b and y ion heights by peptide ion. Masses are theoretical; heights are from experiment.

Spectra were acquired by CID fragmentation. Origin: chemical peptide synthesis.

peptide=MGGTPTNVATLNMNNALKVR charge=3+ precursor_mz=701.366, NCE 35
246.091: 7 b3+
258.187: 3 y4++
274.187: 2 y2+
347.138: 29 b4+
402.282: 4 y3+
444.191: 4 b5+
473.269: 6 y8++
515.366: 7 y4+
545.239: 9 b6+
586.404: 46 y5+
637.356: 22 y11++
659.282: 16 b7+
700.446: 1 y6+
722.409: 5 y13++
758.350: 5 b8+
779.430: 26 y14++
814.489: 7 y7+
829.387: 5 b9+
914.956: 14 b18++
929.004: 25 y17++
930.435: 18 b10+
945.530: 20 y8+
957.515: 51 y18++
964.490: 3 b19++
986.026: 100 y19++
1043.519: 4 b11+
1059.573: 7 y9+
1157.562: 1 b12+
1172.657: 1 y10+
1273.704: 4 y11+
1288.602: 1 b13+
1344.742: 1 y12+
1402.645: 1 b14+
1443.810: 1 y13+
1516.688: 1 b15+

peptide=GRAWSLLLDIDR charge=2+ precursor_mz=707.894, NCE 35
214.130: 2 b2+
285.167: 1 b3+
290.146: 2 y2+
336.185: 1 b6++
372.716: 1 y6++
392.727: 1 b7++
403.230: 59 y3+
429.258: 1 y7++
449.269: 1 b8++
471.246: 2 b4+
518.257: 9 y4+
558.278: 2 b5+
563.324: 1 b10++
565.814: 1 y9++
601.332: 1 y10++
631.341: 9 y5+
671.362: 9 b6+
679.383: 4 y11++
744.425: 11 y6+
784.446: 9 b7+
857.509: 8 y7+
897.531: 9 b8+
944.541: 15 y8+
1012.557: 100 b9+
1125.641: 4 b10+
1130.620: 9 y9+
1201.658: 16 y10+
1240.668: 43 b11+

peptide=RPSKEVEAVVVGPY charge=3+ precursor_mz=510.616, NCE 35
171.100: 1 b3++
182.081: 1 y1+
235.148: 1 b4++
254.161: 1 b2+
279.134: 19 y2+
299.669: 1 b5++
336.155: 20 y3+
341.193: 1 b3+
349.203: 1 b6++
413.725: 1 b7++
435.224: 11 y4+
449.243: 1 b8++
469.288: 1 b4+
498.777: 9 b9++
534.292: 4 y5+
548.311: 38 b10++
595.327: 1 y11++
597.846: 59 b11++
598.331: 59 b5+
626.356: 100 b12++
633.361: 1 y6+
638.843: 1 y12++
674.883: 1 b13++
687.369: 1 y13++
697.399: 1 b6+
704.398: 1 y7+
826.442: 1 b7+
833.440: 1 y8+
897.479: 1 b8+
996.547: 1 b9+
1061.551: 1 y10+
1095.616: 1 b10+

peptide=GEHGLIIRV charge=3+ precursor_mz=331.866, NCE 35
118.086: 1 y1+
187.071: 1 b2+
191.079: 1 b4++
194.139: 10 y3++
247.622: 6 b5++
250.681: 26 y4++
274.187: 10 y2+
304.164: 49 b6++
307.223: 1 y5++
324.130: 1 b3+
360.706: 2 b7++
381.152: 1 b4+
387.271: 100 y3+
404.264: 3 y7++
438.756: 5 b8++
468.785: 2 y8++
494.236: 16 b5+
500.355: 13 y4+
607.320: 7 b6+

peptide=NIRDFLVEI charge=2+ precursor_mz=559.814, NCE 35
228.134: 2 b2+
250.135: 1 b4++
261.145: 21 y2+
360.213: 8 y3+
380.211: 1 b6++
384.235: 2 b3+
429.745: 13 b7++
446.250: 1 y7++
473.297: 2 y4+
494.267: 100 b8++
499.262: 1 b4+
502.792: 2 y8++
620.365: 1 y5+
646.331: 3 b5+
735.392: 1 y6+
759.415: 18 b6+
858.483: 84 b7+
891.493: 5 y7+
987.526: 16 b8+
1004.578: 1 y8+

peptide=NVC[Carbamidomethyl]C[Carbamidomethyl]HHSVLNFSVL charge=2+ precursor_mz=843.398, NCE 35
318.202: 1 y3+
374.149: 2 b3+
448.169: 2 b7++
465.271: 3 y4+
497.703: 2 b8++
508.282: 8 y9++
534.180: 1 b4+
554.245: 7 b9++
576.812: 1 y10++
579.314: 4 y5+
611.266: 42 b10++
671.239: 18 b5+
684.800: 100 b11++
692.398: 5 y6+
728.316: 48 b12++
736.842: 10 y12++
777.851: 89 b13++
786.377: 6 y13++
791.466: 10 y7+
808.298: 9 b6+
878.498: 1 y8+
895.330: 6 b7+
994.398: 20 b8+
1015.557: 3 y9+
1107.482: 30 b9+
1152.616: 2 y10+
1221.525: 17 b10+
1312.647: 3 y11+
1368.594: 4 b11+
1455.626: 2 b12+
1472.677: 2 y12+

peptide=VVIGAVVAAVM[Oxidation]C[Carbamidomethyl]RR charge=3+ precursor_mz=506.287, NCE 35
166.114: 1 y2++
175.119: 1 y1+
199.144: 11 b2+
246.129: 2 y3++
312.228: 2 b3+
331.220: 1 y2+
369.181: 1 y5++
369.250: 1 b4+
404.699: 1 y6++
440.218: 10 y7++
440.287: 10 b5+
489.752: 3 y8++
491.251: 2 y3+
539.286: 4 y9++
539.355: 4 b6+
574.805: 4 y10++
603.316: 19 y11++
638.286: 1 y4+
638.424: 1 b7+
659.858: 100 y12++
709.392: 6 y13++
709.461: 6 b8+
737.355: 1 y5+
780.498: 1 b9+
808.392: 1 y6+
879.429: 1 y7+
879.566: 1 b10+